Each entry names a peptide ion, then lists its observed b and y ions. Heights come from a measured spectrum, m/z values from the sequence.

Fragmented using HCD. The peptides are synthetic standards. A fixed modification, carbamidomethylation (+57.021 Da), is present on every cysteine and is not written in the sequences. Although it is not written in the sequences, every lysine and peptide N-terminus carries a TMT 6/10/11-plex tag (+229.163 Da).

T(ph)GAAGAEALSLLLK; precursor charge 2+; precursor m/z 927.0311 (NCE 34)
376.276 100 = y1
411.184 56 = b1
468.206 9 = b2
489.360 61 = y2
539.243 32 = b3
602.444 45 = y3
610.280 26 = b4
667.301 10 = b5
715.528 19 = y4
738.339 14 = b6
802.560 47 = y5
867.381 18 = b7
915.644 22 = y6
938.418 14 = b8
986.681 29 = y7
1051.502 11 = b9
1115.724 15 = y8
1186.761 9 = y9
1243.782 26 = y10
1251.618 3 = b11
1314.819 21 = y11
1364.702 7 = b12
1385.857 7 = y12
1442.878 41 = y13
1477.786 5 = b13

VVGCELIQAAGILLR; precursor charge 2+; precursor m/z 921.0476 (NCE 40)
175.119 58 = y1
288.203 8 = y2
329.239 100 = b1
401.287 7 = y3
428.307 32 = b2
485.328 15 = b3
514.371 4 = y4
571.393 9 = y5
642.430 11 = y6
645.359 15 = b4
713.467 14 = y7
774.402 70 = b5
841.525 16 = y8
887.486 64 = b6
954.609 14 = y9
1000.570 30 = b7
1067.693 21 = y10
1128.628 12 = b8
1196.736 9 = y11
1199.666 6 = b9
1270.703 4 = b10
1327.724 8 = b11
1356.767 7 = y12
1413.788 30 = y13
1440.808 1 = b12
1512.857 31 = y14

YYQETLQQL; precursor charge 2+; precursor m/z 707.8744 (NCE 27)
132.102 5 = y1
260.160 47 = y2
388.219 19 = y3
393.234 4 = b1
556.297 12 = b2
684.355 24 = b3
813.398 42 = b4
914.446 100 = b5
1027.530 98 = b6
1155.588 79 = b7

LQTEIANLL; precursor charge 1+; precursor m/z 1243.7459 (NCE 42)
343.254 100 = b1
471.313 97 = b2
572.361 50 = b3
701.403 98 = b4
814.487 19 = b5
885.524 9 = b6
999.567 4 = b7

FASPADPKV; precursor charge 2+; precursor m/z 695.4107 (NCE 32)
377.239 12 = b1
448.276 12 = b2
475.344 1 = y2
535.308 18 = b3
572.397 100 = y3
636.871 7 = b8 2+
687.424 2 = y4
703.398 2 = b5
818.425 50 = b6
855.514 6 = y6
942.546 3 = y7
1013.583 3 = y8

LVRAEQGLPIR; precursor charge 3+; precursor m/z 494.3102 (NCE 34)
175.119 69 = y1
193.132 6 = y3 2+
288.203 2 = y2
299.716 13 = b3 2+
335.234 1 = b4 2+
343.254 8 = b1
385.256 28 = y3
399.755 20 = b5 2+
442.323 8 = b2
463.785 6 = b6 2+
492.295 50 = b7 2+
498.340 6 = y4
520.304 2 = y9 2+
548.837 100 = b8 2+
555.361 25 = y5
569.838 7 = y10 2+
597.364 34 = b9 2+
653.906 30 = b10 2+
683.420 17 = y6
812.462 4 = y7
883.500 5 = y8
983.584 2 = b7
1096.668 4 = b8

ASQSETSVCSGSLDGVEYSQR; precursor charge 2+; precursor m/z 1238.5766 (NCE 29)
175.119 9 = y1
301.207 13 = b1
388.239 5 = b2
390.210 6 = y3
516.298 10 = b3
553.273 18 = y4
603.330 7 = b4
682.315 7 = y5
732.373 16 = b5
833.420 10 = b6
838.405 100 = y7
920.452 13 = b7
953.432 8 = y8
1019.521 15 = b8
1066.516 6 = y9
1179.551 7 = b9
1210.570 10 = y11
1266.583 4 = b10
1297.602 6 = y12
1323.605 5 = b11
1410.637 5 = b12
1457.633 13 = y13
1638.748 36 = b14
1643.733 6 = y15
1744.781 6 = y16

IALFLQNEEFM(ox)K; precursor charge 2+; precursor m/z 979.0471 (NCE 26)
343.254 89 = b1
376.276 38 = y1
414.291 63 = b2
523.311 20 = y2
527.375 100 = b3
642.329 3 = y8 2+
670.380 30 = y3
674.444 82 = b4
787.528 72 = b5
799.422 23 = y4
807.924 4 = y11 2+
915.586 53 = b6
928.465 18 = y5
1029.629 19 = b7
1042.508 48 = y6
1158.672 22 = b8
1170.566 47 = y7
1283.650 49 = y8
1287.715 25 = b9
1430.719 51 = y9
1434.783 15 = b10
1543.803 22 = y10
1581.818 12 = b11
1614.840 39 = y11

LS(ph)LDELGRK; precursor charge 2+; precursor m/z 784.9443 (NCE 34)
343.254 86 = b1
351.745 7 = y4 2+
376.276 100 = y1
416.266 35 = y5 2+
473.780 8 = y6 2+
530.322 20 = y7 2+
532.377 9 = y2
589.398 16 = y3
597.310 6 = b8 2+
702.482 39 = y4
738.364 15 = b4
831.525 83 = y5
946.552 15 = y6
1059.636 17 = y7